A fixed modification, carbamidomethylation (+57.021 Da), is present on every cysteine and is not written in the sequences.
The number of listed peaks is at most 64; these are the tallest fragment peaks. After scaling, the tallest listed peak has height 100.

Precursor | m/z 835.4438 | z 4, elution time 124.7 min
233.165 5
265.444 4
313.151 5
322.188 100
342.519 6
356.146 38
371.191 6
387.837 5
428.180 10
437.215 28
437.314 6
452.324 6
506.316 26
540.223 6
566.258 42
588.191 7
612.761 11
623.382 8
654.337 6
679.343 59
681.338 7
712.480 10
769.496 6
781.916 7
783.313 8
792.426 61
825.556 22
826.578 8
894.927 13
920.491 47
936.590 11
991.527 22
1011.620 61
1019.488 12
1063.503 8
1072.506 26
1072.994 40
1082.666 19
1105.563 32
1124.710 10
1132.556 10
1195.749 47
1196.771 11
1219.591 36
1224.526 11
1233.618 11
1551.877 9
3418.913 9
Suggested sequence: FLKPLLIGELAPEEPSQDGAQNAQLIEDFR
Match confidence: 99%
Next best: none close
Elemental formula: C150H236N38O48
Calculated mass: 3337.7194 Da
Backbone bonds with an ion: 16 of 29
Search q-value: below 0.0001
Source protein: Fatty acid desaturase 3 (Fads3, Q9JJE7)
Protein's organism: Mus musculus
Neutral mass: 3337.746 Da
What each peak is:
233.165 5 a2
265.444 4 ?
313.151 5 int(PSQ)
322.188 100 y2
342.519 6 ?
356.146 38 int(PEE)
371.191 6 int(GELA)
387.837 5 ?
428.180 10 int(PSQD)
437.215 28 y3
437.314 6 int(PLLI)
452.324 6 int(LKPL)
506.316 26 b9 2+
540.223 6 ?
566.258 42 y4
588.191 7 ?
612.761 11 ?
623.382 8 ?
654.337 6 ?
679.343 59 y5
681.338 7 y12 2+
712.480 10 b6
769.496 6 ?
781.916 7 ?
783.313 8 ?
792.426 61 y6
825.556 22 b7
826.578 8 ?
894.927 13 y16 2+
920.491 47 y7
936.590 11 ?
991.527 22 y8
1011.620 61 b9
1019.488 12 ?
1063.503 8 y19-H2O 2+
1072.506 26 y19 2+
1072.994 40 ?
1082.666 19 ?
1105.563 32 y9
1124.710 10 b10
1132.556 10 ?
1195.749 47 b11
1196.771 11 ?
1219.591 36 ?
1224.526 11 ?
1233.618 11 y10
1551.877 9 ?
3418.913 9 ?

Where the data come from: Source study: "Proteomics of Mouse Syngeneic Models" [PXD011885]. The sample is from Mus musculus. Sample conditions: strain: RENCA; tumor type: renal cancer; extract: membrane-enriched fraction. Cleavage enzyme: trypsin. For these measurements the instrument was Q Exactive and fragmentation was done by HCD.